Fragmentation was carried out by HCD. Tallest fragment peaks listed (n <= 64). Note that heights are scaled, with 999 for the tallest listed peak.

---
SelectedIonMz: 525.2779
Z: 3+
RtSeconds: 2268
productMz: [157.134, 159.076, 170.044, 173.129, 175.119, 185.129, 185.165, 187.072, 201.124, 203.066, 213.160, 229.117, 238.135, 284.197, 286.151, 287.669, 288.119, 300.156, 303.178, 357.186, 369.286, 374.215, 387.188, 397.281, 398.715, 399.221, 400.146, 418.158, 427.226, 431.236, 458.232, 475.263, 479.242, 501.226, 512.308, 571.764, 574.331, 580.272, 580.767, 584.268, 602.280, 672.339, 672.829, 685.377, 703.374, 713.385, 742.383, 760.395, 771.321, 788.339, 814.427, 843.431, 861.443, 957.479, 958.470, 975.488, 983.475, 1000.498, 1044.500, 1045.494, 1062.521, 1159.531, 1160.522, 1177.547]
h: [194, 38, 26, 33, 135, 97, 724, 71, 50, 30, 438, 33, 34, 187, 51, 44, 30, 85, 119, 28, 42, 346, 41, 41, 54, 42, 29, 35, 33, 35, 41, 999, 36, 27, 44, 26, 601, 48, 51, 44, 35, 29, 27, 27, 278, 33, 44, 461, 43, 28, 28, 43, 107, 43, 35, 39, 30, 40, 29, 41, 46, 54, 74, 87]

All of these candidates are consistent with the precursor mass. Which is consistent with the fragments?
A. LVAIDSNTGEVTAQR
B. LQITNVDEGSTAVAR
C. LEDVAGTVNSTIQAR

A, which is LVAIDSNTGEVTAQR. Matched b and y ions by option: 20 for A, 1 for B and 2 for C.

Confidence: very high, 99%
Explained peaks:
internal-AI-CO: 157.134
internal-TG: 159.076
internal-VT-CO: 173.129
y1: 175.119
internal-AI: 185.129
a2: 185.165
internal-GE: 187.072
internal-VT: 201.124
internal-DS: 203.066
b2: 213.160
internal-ID: 229.117
y4^2: 238.135
b3: 284.197
y2-NH3: 286.151
y5^2: 287.669
internal-TGE: 288.119
internal-AID: 300.156
y2: 303.178
y3-NH3: 357.186
a4: 369.286
y3: 374.215
internal-AIDS: 387.188
b4: 397.281
internal-VAID: 399.221
internal-DSNT: 418.158
y4-NH3: 458.232
y4: 475.263
y9-H2O^2: 479.242
b5: 512.308
y5: 574.331
y11-H2O^2: 580.272
y11-NH3^2: 580.767
y13-H2O^2: 672.339
y13-NH3^2: 672.829
y6: 703.374
b7: 713.385
y7-H2O: 742.383
y7: 760.395
b8: 814.427
y8-H2O: 843.431
y8: 861.443
y9-H2O: 957.479
y9: 975.488
b10-NH3: 983.475
b10: 1000.498
y10-H2O: 1044.500
y10-NH3: 1045.494
y10: 1062.521
y11-H2O: 1159.531
y11-NH3: 1160.522
y11: 1177.547